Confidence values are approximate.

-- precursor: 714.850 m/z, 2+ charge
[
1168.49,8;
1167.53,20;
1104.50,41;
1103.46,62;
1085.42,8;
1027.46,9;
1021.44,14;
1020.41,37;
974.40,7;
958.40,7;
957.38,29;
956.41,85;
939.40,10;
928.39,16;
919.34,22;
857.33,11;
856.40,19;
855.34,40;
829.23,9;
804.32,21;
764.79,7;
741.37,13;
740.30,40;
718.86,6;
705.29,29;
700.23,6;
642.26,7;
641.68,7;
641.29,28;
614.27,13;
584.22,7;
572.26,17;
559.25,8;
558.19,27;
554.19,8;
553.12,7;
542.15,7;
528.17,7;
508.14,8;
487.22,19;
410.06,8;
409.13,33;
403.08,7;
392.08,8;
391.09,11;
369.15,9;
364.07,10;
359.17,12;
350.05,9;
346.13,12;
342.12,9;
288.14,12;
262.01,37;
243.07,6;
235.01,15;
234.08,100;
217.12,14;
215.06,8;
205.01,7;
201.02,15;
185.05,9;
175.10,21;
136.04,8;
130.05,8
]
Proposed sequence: NFFTDVM(+15.99)AQALR (firm)
Mods: oxidation on M7
Calculated monoisotopic mass: 1427.6867 Da
Intensity explained: 40%
Protein's organism: Trichodesmium erythraeum
Neutral mass: 1427.685 Da
Order taken from the database: N1-F2
Peak identities: a(2) at 234.08; b(2) at 262.01; y(9) at 1020.41; b(3) at 409.13; y(6) at 705.29; y(5) at 558.19; y(8) at 919.34; y(1) at 175.10; y(7) at 804.32; y(10) at 1167.53; y(4) at 487.22; y(9) isotope at 1021.44; y(2) at 288.14; y(3) at 359.17; b(3)-18 at 391.09; y(3)-17 at 342.12; y(5) isotope at 559.25; y(10) isotope at 1168.49; b(3) isotope at 410.06; y(10)^2 at 584.22

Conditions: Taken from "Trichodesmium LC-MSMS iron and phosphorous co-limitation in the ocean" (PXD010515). Sampled organism(s): Trichodesmium erythraeum IMS101. Proteolysis was carried out with trypsin. Instrument used: Orbitrap Fusion. Fragments were measured at unit resolution, so match them within 0.5 m/z.